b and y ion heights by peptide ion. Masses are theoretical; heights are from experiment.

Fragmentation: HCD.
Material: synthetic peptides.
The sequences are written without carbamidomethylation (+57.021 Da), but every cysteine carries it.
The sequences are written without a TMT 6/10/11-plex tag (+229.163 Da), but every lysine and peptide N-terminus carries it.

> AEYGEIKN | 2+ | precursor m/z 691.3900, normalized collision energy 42
301.2073 <65%> [b1]
430.2499 <93%> [b2]
490.3187 <47%> [y2]
593.3132 <29%> [b3]
603.4027 <22%> [y3]
625.3633 <13%> [b7²⁺]
650.3347 <32%> [b4]
732.4453 <6%> [y4]
779.3773 <100%> [b5]
789.4668 <16%> [y5]
892.4614 <34%> [b6]
952.5301 <13%> [y6]
1081.5728 <12%> [y7]

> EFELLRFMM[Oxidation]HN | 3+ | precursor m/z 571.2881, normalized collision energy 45
133.0608 <21%> [y1]
270.1197 <21%> [y2]
359.2128 <34%> [b1]
506.2812 <37%> [b2]
509.3002 <100%> [b6²⁺]
582.8344 <46%> [b7²⁺]
635.3238 <70%> [b3]
648.3546 <52%> [b8²⁺]
748.4079 <41%> [b4]
861.4919 <17%> [b5]

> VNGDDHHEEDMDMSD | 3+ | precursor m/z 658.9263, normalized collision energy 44
134.0448 <30%> [y1]
221.0768 <43%> [y2]
329.2386 <17%> [b1]
434.2115 <8%> [b6²⁺]
443.2816 <11%> [b2]
500.3030 <5%> [b3]
502.7410 <21%> [b7²⁺]
567.2623 <19%> [b8²⁺]
615.3300 <31%> [b4]
631.7836 <11%> [b9²⁺]
689.2971 <23%> [b10²⁺]
730.3569 <100%> [b5]
812.3307 <3%> [b12²⁺]
867.4158 <55%> [b6]
1004.4747 <1%> [b7]